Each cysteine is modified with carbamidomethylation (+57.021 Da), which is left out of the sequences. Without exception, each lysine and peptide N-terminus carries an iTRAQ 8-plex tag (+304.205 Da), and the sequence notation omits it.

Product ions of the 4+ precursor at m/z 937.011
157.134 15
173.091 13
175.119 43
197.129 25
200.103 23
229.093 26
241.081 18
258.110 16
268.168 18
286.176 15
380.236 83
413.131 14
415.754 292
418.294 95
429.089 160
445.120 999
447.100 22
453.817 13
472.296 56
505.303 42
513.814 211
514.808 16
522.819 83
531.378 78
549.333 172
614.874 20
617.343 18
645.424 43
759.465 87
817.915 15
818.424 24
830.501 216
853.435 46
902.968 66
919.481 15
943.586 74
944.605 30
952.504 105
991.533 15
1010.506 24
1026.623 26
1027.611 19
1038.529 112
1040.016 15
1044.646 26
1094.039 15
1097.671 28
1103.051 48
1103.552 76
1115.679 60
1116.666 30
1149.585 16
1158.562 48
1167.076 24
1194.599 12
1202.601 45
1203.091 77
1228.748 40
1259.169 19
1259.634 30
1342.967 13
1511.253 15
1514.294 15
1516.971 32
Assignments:
830.501	b5
1038.529	y19++
952.504	y17++
418.294	b1
759.465	b4
531.378	b2
1203.091	y22++ M+1
1103.552	y9-NH3
943.586	b6
902.968	y16++
1115.679	b8
1158.562	y21-NH3++
1103.051	y20++
853.435	y15++
1202.601	y22++
645.424	b3
175.119	y1
1228.748	b9
1116.666	b8 M+1
944.605	b6 M+1
1097.671	b8-H2O
1026.623	b7-H2O
1044.646	b7
1167.076	y21++
818.424	y14++ M+1
1027.611	b7-NH3
268.168	internal-AIT-H2O
617.343	y10++
991.533	y8
286.176	internal-AIT
1094.039	y20-H2O++
817.915	y14++
Match: LINNAITALLAQEGDVVASNAELESQFQAVRR (99%)
Modifications: only the fixed ones
Calculated monoisotopic mass: 3744.0113 Da
Bond coverage: 20 of 31
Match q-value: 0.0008
Protein match: DnaJ heat shock protein family (Hsp40) member C13 (Dnajc13, A0A8I6AFJ7)
Residues the ladder does not order: G14-D15, S19-E22, L23-E24, S25-R31

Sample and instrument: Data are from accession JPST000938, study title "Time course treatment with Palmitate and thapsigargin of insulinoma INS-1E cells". The sample material stems from Rattus rattus. The sample: material: INS-1E insulinoma cells; strain: INS-1E. Proteolytic enzyme: trypsin. Acquisition details: instrument LTQ Orbitrap Velos, fragmentation HCD.